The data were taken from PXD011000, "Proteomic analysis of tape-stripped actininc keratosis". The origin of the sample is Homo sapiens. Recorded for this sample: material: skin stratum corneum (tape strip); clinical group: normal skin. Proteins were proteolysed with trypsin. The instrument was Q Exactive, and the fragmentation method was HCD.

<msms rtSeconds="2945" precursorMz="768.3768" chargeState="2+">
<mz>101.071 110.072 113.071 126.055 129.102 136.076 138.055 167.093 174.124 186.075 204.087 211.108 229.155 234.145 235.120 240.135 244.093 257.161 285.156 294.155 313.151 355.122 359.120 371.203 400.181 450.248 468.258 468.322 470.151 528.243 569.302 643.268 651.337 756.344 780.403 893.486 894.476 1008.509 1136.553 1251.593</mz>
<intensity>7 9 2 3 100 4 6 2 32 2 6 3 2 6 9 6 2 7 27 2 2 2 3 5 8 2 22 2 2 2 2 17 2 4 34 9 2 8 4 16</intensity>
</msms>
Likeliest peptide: (cam)-VQDQDLPNTPHSK (medium, 70%)
Fragment assignments: 101.071 is immonium Q; 110.072 is immonium H; 129.102 is a1; 234.145 is y2; 235.120 is int. PH; 244.093 is int. QD; 257.161 is a2; 285.156 is b2; 313.151 is int. PNT; 359.120 is int. DQD; 371.203 is y3; 400.181 is b3; 450.248 is y4-H2O; 468.258 is y4; 528.243 is b4; 569.302 is y5; 643.268 is b5; 756.344 is b6; 780.403 is y7; 893.486 is y8; 1008.509 is y9; 1136.553 is y10; 1251.593 is y11